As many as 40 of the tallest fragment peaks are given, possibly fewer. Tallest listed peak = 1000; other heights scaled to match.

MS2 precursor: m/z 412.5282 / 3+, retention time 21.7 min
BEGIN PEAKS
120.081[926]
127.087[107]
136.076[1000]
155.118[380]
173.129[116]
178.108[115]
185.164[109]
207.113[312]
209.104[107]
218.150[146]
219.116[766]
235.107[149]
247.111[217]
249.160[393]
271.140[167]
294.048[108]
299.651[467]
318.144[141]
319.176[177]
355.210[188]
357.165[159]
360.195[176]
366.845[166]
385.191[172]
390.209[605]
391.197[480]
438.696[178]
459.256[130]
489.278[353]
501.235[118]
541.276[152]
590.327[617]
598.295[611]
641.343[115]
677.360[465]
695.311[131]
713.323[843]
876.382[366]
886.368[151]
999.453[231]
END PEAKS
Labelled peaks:
218.150	y_2 +AK
355.210	y_3 +H
178.108	y_3^2
541.276	y_5 +GE
271.140	y_5^2
598.295	y_6 +G
299.651	y_6^2
713.323	y_7 +D
357.165	y_7^2
876.382	y_8 +Y
438.696	y_8^2
247.111	b_2 +M[+15.9949]V
360.195	b_3 +L
695.311	b_6 +YDG
219.116	a_2
391.197	parent-CH4SO^3
209.104	internal HA
136.076	Imm-Y
ID: M[+15.9949]VLYDGGEHAK
Match confidence: 0.99
Modifications: oxidation on M1 | Mass error: -2.0 ppm | Backbone bonds with an ion: 7 of 10 | Protein match: Formate dehydrogenase (AO090701000046, Q2U9F8) | Residues: 1-11 | Taxon: Aspergillus oryzae | Order not shown by the fragments: M1-V2, G7-E8, A10-K11
Likely also present: FSTVAGSR (2+, m/z 412.72): b_2 235.107, y_4 390.209, y_5 489.278, y_6 590.327, y_7 677.360

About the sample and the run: The study covers Lathyrus oleraceus and Aspergillus oryzae RIB40. Recorded for this sample: material: aqueous extract of colonized pea; time: 7 days; medium: whole yellow pea (solid-state fermentation). Proteins were digested with trypsin. The spectra were recorded on Orbitrap Exploris 480.